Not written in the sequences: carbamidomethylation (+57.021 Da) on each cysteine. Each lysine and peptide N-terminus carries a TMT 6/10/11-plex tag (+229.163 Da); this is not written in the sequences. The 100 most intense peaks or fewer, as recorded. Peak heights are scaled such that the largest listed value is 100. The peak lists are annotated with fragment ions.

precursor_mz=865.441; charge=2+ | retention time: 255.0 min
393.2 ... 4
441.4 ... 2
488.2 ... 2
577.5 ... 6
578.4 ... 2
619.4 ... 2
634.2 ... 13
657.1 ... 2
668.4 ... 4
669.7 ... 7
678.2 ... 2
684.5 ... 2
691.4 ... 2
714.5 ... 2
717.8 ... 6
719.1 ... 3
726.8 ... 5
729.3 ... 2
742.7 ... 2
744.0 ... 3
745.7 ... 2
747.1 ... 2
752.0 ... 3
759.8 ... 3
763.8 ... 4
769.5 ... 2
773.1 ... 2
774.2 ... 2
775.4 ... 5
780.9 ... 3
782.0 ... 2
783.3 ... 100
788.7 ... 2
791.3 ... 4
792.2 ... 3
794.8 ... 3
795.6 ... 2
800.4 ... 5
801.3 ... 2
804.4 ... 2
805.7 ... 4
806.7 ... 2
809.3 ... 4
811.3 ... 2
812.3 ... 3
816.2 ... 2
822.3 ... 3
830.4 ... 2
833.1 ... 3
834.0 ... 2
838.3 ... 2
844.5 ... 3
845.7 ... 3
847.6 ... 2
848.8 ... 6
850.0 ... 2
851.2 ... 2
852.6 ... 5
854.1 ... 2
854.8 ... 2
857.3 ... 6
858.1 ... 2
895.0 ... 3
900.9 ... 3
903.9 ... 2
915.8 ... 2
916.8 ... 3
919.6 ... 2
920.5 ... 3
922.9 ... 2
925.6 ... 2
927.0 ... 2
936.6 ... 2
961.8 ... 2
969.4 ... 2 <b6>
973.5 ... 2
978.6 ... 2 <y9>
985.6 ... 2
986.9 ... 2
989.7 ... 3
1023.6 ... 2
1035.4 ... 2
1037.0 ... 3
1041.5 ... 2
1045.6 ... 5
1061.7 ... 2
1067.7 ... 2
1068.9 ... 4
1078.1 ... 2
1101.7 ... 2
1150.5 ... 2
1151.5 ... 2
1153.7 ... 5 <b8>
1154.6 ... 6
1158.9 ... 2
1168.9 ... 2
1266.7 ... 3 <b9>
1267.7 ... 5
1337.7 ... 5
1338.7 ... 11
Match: YPDFGCALLANLF (prob. 0.65)
Precursor neutral mass: 1728.867 Da

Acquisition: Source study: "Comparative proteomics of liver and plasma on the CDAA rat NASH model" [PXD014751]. The sample is from Rattus norvegicus. Sample conditions: strain: Han Wistar (RjHan:WI); time: 12 weeks on diet; diet: CDAA and CSAA animals mixed in one TMT plex. For digestion, trypsin was used. Precursors were fragmented using CID; instrument: Orbitrap Fusion Lumos. The fragment scans are low resolution (about ±0.5 m/z).